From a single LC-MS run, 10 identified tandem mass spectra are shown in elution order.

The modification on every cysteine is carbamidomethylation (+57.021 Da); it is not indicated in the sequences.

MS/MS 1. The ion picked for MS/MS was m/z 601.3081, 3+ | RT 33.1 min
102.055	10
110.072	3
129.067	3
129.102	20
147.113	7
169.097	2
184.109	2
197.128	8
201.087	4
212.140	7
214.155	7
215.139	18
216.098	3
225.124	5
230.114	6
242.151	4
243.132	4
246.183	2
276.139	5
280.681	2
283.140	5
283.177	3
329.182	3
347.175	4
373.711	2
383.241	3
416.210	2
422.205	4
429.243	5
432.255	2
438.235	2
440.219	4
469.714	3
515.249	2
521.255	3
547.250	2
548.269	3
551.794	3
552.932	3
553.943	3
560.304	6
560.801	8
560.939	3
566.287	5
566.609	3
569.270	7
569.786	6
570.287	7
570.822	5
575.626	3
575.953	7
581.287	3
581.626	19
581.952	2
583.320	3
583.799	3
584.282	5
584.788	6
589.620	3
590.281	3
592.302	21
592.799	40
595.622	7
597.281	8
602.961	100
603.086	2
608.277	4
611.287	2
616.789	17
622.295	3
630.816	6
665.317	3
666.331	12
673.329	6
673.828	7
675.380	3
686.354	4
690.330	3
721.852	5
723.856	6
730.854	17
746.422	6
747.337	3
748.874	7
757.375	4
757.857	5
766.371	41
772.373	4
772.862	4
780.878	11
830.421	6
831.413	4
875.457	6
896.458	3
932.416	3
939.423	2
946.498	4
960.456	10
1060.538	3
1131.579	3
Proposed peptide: LNAEAATANAITATNEAR
Assignment confidence: 0.90
Alternative assignments: none
Marked peaks: 102.055 [imm E]; 438.235 [y8++]; 566.287 [y11++]; 570.287 [b6]; 590.281 [y5]; 595.622 [prec-NH3+++]; 875.457 [y8]; 946.498 [y9]; 1060.538 [y10]; 1131.579 [y11]

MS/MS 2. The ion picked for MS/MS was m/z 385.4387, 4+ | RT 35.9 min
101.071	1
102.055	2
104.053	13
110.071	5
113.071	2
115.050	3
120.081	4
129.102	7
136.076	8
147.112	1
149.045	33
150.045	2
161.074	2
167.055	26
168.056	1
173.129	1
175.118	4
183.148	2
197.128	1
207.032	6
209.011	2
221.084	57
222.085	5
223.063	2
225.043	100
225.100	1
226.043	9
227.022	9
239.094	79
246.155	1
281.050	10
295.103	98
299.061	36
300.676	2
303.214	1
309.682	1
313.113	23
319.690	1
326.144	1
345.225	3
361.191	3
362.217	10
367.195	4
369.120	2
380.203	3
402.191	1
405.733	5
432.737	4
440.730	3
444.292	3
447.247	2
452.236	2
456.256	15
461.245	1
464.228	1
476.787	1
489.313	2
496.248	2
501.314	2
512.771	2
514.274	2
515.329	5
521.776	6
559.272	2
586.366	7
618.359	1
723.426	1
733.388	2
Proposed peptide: MRNEQFDESVKR
Assignment confidence: 0.90
Alternative assignments: none
Marked peaks: 101.071 [imm Q]; 102.055 [imm E]; 104.053 [imm M]; 120.081 [imm F]; 175.118 [y1]; 300.676 [y5-H2O++]; 303.214 [y2]; 309.682 [y5++]; 367.195 [y6++]; 402.191 [b3]; 440.730 [y7++]; 489.313 [y4]; 496.248 [y8-NH3++]; 618.359 [y5]; 733.388 [y6]

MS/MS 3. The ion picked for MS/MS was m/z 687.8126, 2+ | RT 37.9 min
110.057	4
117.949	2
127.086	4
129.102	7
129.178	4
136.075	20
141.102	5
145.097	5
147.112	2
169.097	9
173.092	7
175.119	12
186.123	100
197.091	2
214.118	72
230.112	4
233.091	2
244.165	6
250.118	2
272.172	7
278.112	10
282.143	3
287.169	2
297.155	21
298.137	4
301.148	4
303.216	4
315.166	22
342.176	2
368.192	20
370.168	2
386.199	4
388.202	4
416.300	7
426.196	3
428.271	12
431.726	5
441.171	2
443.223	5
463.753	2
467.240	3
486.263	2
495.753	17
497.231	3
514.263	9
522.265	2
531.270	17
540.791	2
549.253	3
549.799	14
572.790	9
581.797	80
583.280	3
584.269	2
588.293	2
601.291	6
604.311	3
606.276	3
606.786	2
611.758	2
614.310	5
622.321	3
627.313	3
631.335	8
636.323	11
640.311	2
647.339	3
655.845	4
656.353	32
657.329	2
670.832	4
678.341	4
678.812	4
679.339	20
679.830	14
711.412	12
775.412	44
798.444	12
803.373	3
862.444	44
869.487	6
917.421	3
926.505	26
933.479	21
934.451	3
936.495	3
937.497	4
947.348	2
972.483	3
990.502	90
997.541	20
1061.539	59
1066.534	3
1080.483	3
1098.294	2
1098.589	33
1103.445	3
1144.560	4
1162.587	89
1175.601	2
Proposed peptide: YNYNYNDRPR
Assignment confidence: 0.90
Alternative assignments: none
Marked peaks: 136.075 [imm Y]; 175.119 [y1]; 250.118 [a2]; 272.172 [y2]; 278.112 [b2]; 428.271 [y3]; 441.171 [b3]; 549.253 [y8++]; 606.276 [y9++]; 640.311 [y5-NH3]; 678.812 [prec-H2O++]; 803.373 [y6-NH3]; 917.421 [y7-NH3]; 934.451 [y7]; 947.348 [b7]; 1080.483 [y8-NH3]; 1103.445 [b8]
Another precursor seems to contribute: NVTAGASPM(+15.99)DIKR/2 at m/z 688.35, with 214.118 [b2]; 315.166 [b3]; 386.199 [b4]; 443.223 [b5]; 514.263 [b6]; 601.291 [b7]; 775.412 [y6]; 862.444 [y7]; 933.479 [y8]; 990.502 [y9]; 1061.539 [y10]; 1162.587 [y11]

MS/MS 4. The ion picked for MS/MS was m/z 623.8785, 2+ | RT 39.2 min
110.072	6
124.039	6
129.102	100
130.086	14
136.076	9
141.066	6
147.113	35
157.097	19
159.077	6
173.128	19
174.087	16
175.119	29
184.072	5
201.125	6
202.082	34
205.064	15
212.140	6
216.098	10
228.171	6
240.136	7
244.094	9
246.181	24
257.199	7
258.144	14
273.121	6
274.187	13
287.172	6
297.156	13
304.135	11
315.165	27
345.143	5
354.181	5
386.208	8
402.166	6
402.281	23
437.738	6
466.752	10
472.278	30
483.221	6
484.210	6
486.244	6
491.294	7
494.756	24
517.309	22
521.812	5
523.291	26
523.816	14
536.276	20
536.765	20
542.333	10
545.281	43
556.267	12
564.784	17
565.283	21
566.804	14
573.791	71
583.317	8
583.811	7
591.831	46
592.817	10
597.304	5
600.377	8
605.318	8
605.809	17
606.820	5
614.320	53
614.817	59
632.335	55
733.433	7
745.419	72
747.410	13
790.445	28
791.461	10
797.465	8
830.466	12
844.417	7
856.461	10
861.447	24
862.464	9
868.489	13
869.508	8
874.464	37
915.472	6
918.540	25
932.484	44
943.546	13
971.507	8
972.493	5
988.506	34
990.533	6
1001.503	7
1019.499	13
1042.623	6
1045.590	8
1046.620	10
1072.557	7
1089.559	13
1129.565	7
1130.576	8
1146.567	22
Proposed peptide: SLKKGPYINVK
Assignment confidence: 0.90
Alternative assignments: none
Marked peaks: 129.102 [y1-H2O]; 130.086 [y1-NH3]; 136.076 [imm Y]; 147.113 [y1]; 173.128 [a2]; 201.125 [b2]; 228.171 [y2-H2O]; 246.181 [y2]; 523.816 [y9++]; 733.433 [y6]; 790.445 [y7]; 869.508 [b8-H2O]; 918.540 [y8]; 1046.620 [y9]
Another precursor seems to contribute: NSLANM(+15.99)KPEVK/2 at m/z 623.83, with 202.082 [b2]; 315.165 [b3]; 472.278 [y4]; 747.410 [y6]; 861.447 [y7]; 932.484 [y8]

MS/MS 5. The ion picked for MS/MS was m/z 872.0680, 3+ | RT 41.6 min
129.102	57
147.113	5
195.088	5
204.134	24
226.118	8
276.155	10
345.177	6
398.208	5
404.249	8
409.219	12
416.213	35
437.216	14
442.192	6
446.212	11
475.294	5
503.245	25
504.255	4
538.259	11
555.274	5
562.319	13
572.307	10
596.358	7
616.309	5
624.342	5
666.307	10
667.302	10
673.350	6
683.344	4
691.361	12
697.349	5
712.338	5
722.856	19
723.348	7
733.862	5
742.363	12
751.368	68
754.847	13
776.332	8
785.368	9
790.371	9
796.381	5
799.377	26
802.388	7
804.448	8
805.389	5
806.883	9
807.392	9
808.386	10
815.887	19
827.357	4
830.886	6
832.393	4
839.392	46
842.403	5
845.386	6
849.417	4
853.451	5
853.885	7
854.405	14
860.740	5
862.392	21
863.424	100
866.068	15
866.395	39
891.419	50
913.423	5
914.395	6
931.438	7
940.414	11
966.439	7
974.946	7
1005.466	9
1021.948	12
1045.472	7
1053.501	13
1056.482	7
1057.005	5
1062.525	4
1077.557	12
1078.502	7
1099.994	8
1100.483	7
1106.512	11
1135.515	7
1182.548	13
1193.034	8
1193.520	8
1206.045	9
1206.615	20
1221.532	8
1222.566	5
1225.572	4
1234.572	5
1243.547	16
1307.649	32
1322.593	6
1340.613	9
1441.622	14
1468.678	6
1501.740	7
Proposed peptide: KTDNITEENKGYDTNPQYSPDGK
Assignment confidence: 0.99
Alternative assignments: none
Marked peaks: 129.102 [y1-H2O]; 147.113 [y1]; 204.134 [y2]; 345.177 [b3]; 398.208 [y4-H2O]; 416.213 [y4]; 442.192 [b4-NH3]; 446.212 [y8++]; 503.245 [y5]; 555.274 [b5-NH3]; 572.307 [b5]; 666.307 [y6]; 673.350 [b6]; 754.847 [b13++]; 785.368 [y14++]; 802.388 [b7]; 853.885 [b15-NH3++]; 862.392 [b15++]; 866.068 [prec-H2O+++]; 866.395 [prec-NH3+++]; 891.419 [y8]; 913.423 [b8-H2O]; 931.438 [b8]; 966.439 [b17-NH3++]; 974.946 [b17++]; 1005.466 [y9]; 1021.948 [y18++]; 1045.472 [b9]; 1056.482 [b18++]; 1078.502 [y19++]; 1099.994 [b19++]; 1106.512 [y10]; 1135.515 [y20++]; 1193.034 [y21++]; 1206.045 [b21++]; 1221.532 [y11]; 1243.547 [y22++]; 1441.622 [y13]
Another precursor seems to contribute: IEGHTECLIESAKEK/2 at m/z 872.43, with 276.155 [y2]; 404.249 [y3]; 437.216 [b4]; 538.259 [b5]; 562.319 [y5]; 667.302 [b6]; 691.361 [y6]; 804.448 [y7]; 940.414 [b8]; 1053.501 [b9]; 1077.557 [y9]; 1182.548 [b10]; 1307.649 [y11]; 1340.613 [b12]

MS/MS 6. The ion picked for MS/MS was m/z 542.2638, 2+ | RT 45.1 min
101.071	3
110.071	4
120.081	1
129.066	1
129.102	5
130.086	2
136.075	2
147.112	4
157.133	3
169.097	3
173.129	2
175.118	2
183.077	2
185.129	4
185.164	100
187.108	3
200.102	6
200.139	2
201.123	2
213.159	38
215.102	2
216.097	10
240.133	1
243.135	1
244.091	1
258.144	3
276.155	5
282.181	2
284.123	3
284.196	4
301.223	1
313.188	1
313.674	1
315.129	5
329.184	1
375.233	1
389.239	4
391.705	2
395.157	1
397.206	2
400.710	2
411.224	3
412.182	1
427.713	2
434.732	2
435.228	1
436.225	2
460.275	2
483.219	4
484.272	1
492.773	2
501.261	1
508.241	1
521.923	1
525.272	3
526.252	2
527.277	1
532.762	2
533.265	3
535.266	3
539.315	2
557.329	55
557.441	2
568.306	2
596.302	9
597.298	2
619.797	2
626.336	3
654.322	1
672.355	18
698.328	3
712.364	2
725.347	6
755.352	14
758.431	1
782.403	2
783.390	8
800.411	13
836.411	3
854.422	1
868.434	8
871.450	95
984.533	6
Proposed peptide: TNLGYCTVR
Assignment confidence: 0.90
Alternative assignments: none
Marked peaks: 136.075 [imm Y]; 175.118 [y1]; 216.097 [b2]; 329.184 [b3]; 375.233 [y3]; 533.265 [prec-H2O++]; 535.266 [y4]; 698.328 [y5]; 755.352 [y6]; 868.434 [y7]
Another precursor seems to contribute: VIAQDPAIEK/2 at m/z 542.31, with 147.112 [y1]; 213.159 [b2]; 276.155 [y2]; 284.196 [b3]; 389.239 [y3]; 460.275 [y4]; 557.329 [y5]; 672.355 [y6]; 800.411 [y7]; 871.450 [y8]; 984.533 [y9]

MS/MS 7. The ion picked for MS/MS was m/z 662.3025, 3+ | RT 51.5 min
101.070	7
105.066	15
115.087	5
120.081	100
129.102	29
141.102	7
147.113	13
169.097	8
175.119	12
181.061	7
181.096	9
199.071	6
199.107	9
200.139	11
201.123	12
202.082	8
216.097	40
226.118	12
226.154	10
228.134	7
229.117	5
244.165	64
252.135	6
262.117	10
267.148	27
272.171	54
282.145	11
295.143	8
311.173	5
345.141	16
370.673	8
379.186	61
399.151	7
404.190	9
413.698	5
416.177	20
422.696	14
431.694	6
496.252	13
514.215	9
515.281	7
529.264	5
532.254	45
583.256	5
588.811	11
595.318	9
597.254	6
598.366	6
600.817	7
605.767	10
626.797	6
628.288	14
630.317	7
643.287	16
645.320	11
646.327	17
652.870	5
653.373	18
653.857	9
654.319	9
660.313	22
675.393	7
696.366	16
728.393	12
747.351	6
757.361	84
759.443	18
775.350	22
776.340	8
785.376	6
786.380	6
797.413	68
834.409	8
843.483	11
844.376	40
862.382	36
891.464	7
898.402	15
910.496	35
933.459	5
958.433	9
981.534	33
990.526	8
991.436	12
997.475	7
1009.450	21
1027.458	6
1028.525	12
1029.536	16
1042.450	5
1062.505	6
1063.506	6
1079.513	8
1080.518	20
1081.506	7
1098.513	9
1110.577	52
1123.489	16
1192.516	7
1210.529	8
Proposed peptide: EPAPHNFSFNSPQGACPK
Assignment confidence: 0.99
Alternative assignments: none
Marked peaks: 101.070 [imm Q]; 120.081 [imm F]; 129.102 [y1-H2O]; 141.102 [int(PA-CO)]; 147.113 [y1]; 169.097 [int(PA)]; 199.107 [a2]; 202.082 [int(NS)]; 226.118 [int(PQ)]; 226.154 [y2-H2O]; 244.165 [y2]; 262.117 [int(NF)]; 370.673 [y7-NH3++]; 379.186 [y7++]; 404.190 [y3]; 413.698 [y8-H2O++]; 422.696 [y8++]; 431.694 [b8-H2O++]; 532.254 [b5]; 583.256 [int(PHNFS)]; 605.767 [b11-H2O++]; 628.288 [b6-H2O]; 643.287 [y6-NH3]; 660.313 [y6]; 757.361 [y7]; 775.350 [b7-H2O]; 776.340 [b7-NH3]; 844.376 [y15++]; 862.382 [b8-H2O]; 958.433 [y9]; 1009.450 [b9-H2O]; 1027.458 [b9]; 1123.489 [b10-H2O]; 1192.516 [y11]; 1210.529 [b11-H2O]

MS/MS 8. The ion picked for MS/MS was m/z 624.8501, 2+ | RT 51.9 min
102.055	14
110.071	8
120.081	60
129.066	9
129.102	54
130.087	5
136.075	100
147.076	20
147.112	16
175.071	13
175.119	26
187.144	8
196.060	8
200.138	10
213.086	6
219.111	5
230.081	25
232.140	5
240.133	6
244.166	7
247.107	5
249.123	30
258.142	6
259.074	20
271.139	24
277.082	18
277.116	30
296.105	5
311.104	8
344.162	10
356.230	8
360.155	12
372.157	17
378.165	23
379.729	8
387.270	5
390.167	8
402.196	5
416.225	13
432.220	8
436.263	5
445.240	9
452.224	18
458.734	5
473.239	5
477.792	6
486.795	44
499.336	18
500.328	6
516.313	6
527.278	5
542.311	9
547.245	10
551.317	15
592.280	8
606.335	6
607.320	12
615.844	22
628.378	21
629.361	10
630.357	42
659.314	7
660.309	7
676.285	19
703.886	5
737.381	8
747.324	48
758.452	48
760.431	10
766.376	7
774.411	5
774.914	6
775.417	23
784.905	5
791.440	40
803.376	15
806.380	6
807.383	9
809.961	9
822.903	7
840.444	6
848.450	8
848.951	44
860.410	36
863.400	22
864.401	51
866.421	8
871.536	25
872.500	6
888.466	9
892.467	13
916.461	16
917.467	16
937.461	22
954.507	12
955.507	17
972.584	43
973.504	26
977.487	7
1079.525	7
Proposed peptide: FETLKNELVR
Assignment confidence: 0.99
Alternative assignments: none
Marked peaks: 102.055 [imm E]; 120.081 [imm F]; 175.119 [y1]; 249.123 [a2]; 277.116 [b2]; 356.230 [int(LKN)]; 360.155 [b3-H2O]; 378.165 [b3]; 379.729 [y6++]; 387.270 [y3]; 473.239 [b4-H2O]; 477.792 [y8-H2O++]; 486.795 [y8++]; 516.313 [y4]; 542.311 [y9-H2O++]; 551.317 [y9++]; 615.844 [prec-H2O++]; 630.357 [y5]; 758.452 [y6]; 871.536 [y7]; 972.584 [y8]
Another precursor seems to contribute: SSFNRPNLYYEVRPK/3 at m/z 623.99, with 147.112 [y1]; 175.071 [b2]; 244.166 [y2]; 499.336 [y4]; 592.280 [b5]; 628.378 [y5]; 791.440 [y6]; 803.376 [b7]; 916.461 [b8]; 954.507 [y7]; 1079.525 [b9]

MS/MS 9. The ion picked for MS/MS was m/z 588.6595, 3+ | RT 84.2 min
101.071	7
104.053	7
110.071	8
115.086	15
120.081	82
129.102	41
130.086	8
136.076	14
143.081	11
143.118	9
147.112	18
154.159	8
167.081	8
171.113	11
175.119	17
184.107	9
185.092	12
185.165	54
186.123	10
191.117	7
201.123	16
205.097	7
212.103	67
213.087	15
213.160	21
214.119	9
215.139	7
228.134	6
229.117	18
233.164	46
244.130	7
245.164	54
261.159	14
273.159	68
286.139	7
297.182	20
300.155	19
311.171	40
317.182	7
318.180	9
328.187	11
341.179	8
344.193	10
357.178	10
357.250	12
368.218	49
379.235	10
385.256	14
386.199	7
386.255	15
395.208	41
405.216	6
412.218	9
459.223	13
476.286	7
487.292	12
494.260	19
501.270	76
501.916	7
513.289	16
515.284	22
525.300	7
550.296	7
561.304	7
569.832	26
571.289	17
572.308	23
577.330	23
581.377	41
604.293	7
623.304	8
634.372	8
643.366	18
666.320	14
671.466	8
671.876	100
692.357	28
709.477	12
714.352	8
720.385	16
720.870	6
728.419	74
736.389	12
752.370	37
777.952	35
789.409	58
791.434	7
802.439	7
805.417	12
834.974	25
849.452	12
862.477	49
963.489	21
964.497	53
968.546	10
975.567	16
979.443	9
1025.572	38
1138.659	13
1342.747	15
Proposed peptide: AAGILHALDIPDTTLSR
Assignment confidence: 0.99
Alternative assignments: none
Marked peaks: 110.071 [imm H]; 115.086 [a2]; 143.081 [b2]; 175.119 [y1]; 386.199 [y7-H2O++]; 395.208 [y7++]; 476.286 [y4]; 577.330 [y5]; 634.372 [b7]; 692.357 [y6]; 789.409 [y7]; 802.439 [y15-H2O++]; 862.477 [b9]; 975.567 [b10]
Another precursor seems to contribute: VIDLLEPYSK/2 at m/z 588.83, with 147.112 [y1]; 213.160 [b2]; 328.187 [b3]; 494.260 [y4]; 623.304 [y5]; 736.389 [y6]; 964.497 [y8]

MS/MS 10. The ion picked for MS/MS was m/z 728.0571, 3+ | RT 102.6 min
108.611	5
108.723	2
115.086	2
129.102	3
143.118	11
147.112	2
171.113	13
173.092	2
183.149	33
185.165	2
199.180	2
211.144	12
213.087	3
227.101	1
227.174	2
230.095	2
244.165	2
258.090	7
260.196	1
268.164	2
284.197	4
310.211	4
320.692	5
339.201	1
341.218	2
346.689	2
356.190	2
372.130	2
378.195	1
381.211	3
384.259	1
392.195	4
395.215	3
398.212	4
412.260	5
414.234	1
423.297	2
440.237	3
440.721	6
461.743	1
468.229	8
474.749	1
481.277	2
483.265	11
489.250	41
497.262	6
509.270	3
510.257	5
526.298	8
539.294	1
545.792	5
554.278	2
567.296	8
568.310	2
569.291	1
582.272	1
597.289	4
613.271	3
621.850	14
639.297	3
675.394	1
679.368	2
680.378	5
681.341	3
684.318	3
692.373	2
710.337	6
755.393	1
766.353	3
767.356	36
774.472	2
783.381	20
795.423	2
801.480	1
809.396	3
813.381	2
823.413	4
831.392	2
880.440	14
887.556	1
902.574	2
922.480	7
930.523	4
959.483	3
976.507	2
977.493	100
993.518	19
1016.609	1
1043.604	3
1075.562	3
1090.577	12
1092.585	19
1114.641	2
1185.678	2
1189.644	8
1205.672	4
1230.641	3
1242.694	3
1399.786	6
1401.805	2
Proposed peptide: AVLGANPCPIVIPIGAEESFK
Assignment confidence: 0.99
Alternative assignments: none
Marked peaks: 129.102 [y1-H2O]; 143.118 [a2]; 147.112 [y1]; 171.113 [b2]; 183.149 [int(PI-CO)]; 211.144 [int(PI)]; 230.095 [int(PC-CO)]; 258.090 [int(PC)]; 268.164 [int(PIG)]; 284.197 [b3]; 310.211 [int(PIV)]; 339.201 [int(PIGA)]; 341.218 [b4]; 356.190 [int(LGAN)]; 381.211 [y3]; 423.297 [int(PIVI)]; 440.721 [y8++]; 468.229 [int(PCPI)]; 489.250 [y9++]; 509.270 [b6-NH3]; 510.257 [y4]; 526.298 [b6]; 545.792 [y10++]; 567.296 [int(PCPIV)]; 597.289 [int(PIGAEE)]; 639.297 [y5]; 680.378 [int(PCPIVI)]; 710.337 [y6]; 766.353 [b8-NH3]; 767.356 [y7]; 783.381 [b8]; 880.440 [b9]; 959.483 [y9-H2O]; 977.493 [y9]; 993.518 [b10]; 1075.562 [b11-NH3]; 1090.577 [y10]; 1092.585 [b11]; 1189.644 [y11]; 1205.672 [b12]; 1399.786 [y13]
Another precursor seems to contribute: TAVAAIEAAGGSVVKL/2 at m/z 728.92, with 173.092 [b2]; 260.196 [y2]; 414.234 [b5]; 801.480 [y9]; 930.523 [y10]; 1043.604 [y11]; 1114.641 [y12]; 1185.678 [y13]

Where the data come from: Peptides were produced with trypsin as the protease. The mass spectrometer used was Orbitrap Exploris 480, with HCD as the fragmentation method.